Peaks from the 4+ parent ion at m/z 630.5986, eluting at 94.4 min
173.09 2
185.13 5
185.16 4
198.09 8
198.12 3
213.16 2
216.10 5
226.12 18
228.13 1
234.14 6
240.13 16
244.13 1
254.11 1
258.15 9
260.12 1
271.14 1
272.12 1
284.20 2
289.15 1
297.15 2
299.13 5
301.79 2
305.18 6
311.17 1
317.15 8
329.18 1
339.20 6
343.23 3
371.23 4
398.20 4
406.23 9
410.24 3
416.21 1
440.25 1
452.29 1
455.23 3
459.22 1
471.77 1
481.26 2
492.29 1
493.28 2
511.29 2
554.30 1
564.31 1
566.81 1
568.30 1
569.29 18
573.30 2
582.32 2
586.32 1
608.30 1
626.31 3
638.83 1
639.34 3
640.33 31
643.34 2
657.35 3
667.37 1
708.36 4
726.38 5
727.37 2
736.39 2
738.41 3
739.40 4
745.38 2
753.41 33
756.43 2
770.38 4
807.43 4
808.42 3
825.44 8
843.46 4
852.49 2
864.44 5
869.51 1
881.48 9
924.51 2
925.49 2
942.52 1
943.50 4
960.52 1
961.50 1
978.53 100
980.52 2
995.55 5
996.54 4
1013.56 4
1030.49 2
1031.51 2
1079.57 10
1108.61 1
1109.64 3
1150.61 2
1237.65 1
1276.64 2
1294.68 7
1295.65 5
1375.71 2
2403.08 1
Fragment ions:
234.14: y2
305.18: y3
406.23: y4
569.29: y5
640.33: y6
753.41: y7
881.48: y8
978.53: y9
1079.57: y10
1150.61: y11
1237.65: y12
258.15: b3
371.23: b4
586.32: b6
657.35: b7
843.46: b9
942.52: b10
1013.56: b11
736.39: y7-NH3
864.44: y8-NH3
960.52: y9-H2O
961.50: y9-NH3
481.26: y9-NH3(2+)
1276.64: y13-H2O
638.83: y13-H2O(2+)
1375.71: y14-H2O
240.13: b3-H2O
639.34: b7-H2O
726.38: b8-H2O
825.44: b9-H2O
924.51: b10-H2O
925.49: b10-NH3
995.55: b11-H2O
996.54: b11-NH3
343.23: a4
185.13: internal AL
185.16: internal LV-CO
198.09: internal NT-H2O
198.12: internal PQ-CO
213.16: internal LV
216.10: internal NT
226.12: internal PQ
228.13: internal IN
244.13: internal VGS
260.12: internal TAS
284.20: internal VAL
311.17: internal INT-H2O
317.15: internal GSAT
329.18: internal INT
339.20: internal PQL
398.20: internal ATPQ
410.24: internal PQLA
440.25: internal TPQL
573.30: internal PQLAY
Likeliest peptide: GSIINTASVVALVGSATPQLAYTASK [confident, 99%]
Theoretical neutral mass: 2518.3643 Da
Intensity explained: 80%
Bonds covered: 18 of 25
Residues the ladder does not order: G1-I3, N5-T6, S8-V9, L12-G14, S25-K26

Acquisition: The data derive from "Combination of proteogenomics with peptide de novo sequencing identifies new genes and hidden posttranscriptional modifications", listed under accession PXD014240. Organism of origin: Sordaria macrospora. The sample: strain: R19027 (wild type); genotype: wild type; genome: PRJNA391581; material: mycelium; time: 7 days; medium: BMM liquid medium; method: trypsin digestion, pH 8. Cleavage enzyme: trypsin.